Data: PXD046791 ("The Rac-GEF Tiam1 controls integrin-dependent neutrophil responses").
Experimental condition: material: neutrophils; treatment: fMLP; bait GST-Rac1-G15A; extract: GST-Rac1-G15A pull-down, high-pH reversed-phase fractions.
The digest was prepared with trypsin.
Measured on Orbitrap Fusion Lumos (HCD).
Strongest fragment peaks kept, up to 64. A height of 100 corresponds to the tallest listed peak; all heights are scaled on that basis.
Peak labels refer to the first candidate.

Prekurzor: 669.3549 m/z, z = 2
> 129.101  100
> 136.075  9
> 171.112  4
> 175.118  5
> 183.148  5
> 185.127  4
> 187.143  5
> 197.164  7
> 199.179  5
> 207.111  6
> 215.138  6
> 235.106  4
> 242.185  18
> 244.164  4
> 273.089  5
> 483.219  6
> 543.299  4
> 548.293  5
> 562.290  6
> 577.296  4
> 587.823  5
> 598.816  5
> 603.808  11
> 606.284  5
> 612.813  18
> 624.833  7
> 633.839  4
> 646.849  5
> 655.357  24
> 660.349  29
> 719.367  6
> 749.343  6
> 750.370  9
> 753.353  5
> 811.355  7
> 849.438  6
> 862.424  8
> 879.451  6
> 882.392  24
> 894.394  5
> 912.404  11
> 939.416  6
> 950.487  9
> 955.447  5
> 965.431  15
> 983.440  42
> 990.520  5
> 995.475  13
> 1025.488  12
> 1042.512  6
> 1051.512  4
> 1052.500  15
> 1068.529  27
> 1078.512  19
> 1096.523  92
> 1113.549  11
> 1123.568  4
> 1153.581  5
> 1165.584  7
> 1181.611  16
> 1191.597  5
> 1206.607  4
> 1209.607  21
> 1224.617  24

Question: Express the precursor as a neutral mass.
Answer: 1336.695 Da. Working: subtract the proton mass 1.00728 from the m/z, then multiply by 2.

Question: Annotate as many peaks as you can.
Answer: y1 175.118 | y5 577.296 | y8 912.404 | y9 983.440 | y10 1096.523 | y11 1209.607 | b2 242.185 | y8-H2O 894.394 | y9-H2O 965.431 | y9-H2O 2+ 483.219 | y10-H2O 1078.512 | y11-H2O 1191.597 | p-H2O 2+ 660.349

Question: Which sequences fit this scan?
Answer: KLIASM[Oxidation]TSDSLR
Posterior probability: 0.99